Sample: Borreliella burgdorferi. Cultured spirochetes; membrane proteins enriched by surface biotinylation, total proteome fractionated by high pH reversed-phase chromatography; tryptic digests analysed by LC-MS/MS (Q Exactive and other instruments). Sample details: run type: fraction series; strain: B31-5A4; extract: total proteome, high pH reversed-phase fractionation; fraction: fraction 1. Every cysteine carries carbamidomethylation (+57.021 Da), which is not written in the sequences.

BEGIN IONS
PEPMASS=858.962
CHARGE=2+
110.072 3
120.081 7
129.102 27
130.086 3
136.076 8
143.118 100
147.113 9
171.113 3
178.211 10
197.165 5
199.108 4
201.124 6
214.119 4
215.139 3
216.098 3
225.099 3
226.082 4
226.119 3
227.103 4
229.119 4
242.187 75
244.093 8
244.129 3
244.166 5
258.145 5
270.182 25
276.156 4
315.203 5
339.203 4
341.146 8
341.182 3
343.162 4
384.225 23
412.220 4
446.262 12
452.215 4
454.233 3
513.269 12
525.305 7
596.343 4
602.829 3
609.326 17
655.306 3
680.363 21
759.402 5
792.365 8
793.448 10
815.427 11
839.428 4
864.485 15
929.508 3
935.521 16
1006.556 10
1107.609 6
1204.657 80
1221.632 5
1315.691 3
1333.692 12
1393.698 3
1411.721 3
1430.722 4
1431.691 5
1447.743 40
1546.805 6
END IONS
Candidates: unassigned
Neutral mass: 1715.909 Da